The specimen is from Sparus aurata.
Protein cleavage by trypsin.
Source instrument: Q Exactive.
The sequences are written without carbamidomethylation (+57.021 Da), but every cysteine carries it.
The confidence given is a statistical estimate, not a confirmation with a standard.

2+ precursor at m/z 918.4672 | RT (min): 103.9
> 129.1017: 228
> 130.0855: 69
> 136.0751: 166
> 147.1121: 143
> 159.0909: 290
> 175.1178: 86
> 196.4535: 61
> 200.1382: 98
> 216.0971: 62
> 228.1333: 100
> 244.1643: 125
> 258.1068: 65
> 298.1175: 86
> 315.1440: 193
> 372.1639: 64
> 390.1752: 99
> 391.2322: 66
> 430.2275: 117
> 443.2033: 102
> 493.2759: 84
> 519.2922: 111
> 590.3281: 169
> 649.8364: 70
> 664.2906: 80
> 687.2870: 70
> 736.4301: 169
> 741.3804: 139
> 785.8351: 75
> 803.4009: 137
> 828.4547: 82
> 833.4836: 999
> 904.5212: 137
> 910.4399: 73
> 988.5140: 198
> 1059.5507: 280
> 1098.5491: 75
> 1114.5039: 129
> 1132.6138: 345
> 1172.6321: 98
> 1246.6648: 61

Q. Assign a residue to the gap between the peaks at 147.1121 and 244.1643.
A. That is a gap of 97.0522, so it matches proline (P) (residue mass 97.0528).

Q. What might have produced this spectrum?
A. WQQFNPMAPPPVQAPK
Conf.: 99%
Other candidates: none close

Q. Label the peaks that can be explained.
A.
| m/z | ion |
|---|---|
| 129.1017 | y(1)-18 |
| 130.0855 | y(1)-17 |
| 147.1121 | y(1) |
| 159.0909 | imm(W) |
| 200.1382 | VQ-28 internal |
| 228.1333 | VQ internal |
| 244.1643 | y(2) |
| 298.1175 | b(2)-17 |
| 315.1440 | b(2) |
| 390.1752 | QFN internal |
| 391.2322 | PPPV internal |
| 443.2033 | b(3) |
| 493.2759 | PPVQA internal |
| 519.2922 | PPPVQ internal |
| 590.3281 | PPPVQA internal |
| 687.2870 | b(5)-17 |
| 736.4301 | y(7) |
| 833.4836 | y(8) |
| 904.5212 | y(9) |
| 1132.6138 | y(11) |
| 1246.6648 | y(12) |

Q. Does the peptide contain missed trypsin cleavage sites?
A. No site was missed.

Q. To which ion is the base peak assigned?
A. The peak at m/z 833.4836 is assigned to y(8), which represents the last 8 residues (PPPVQAPK), charge 1+.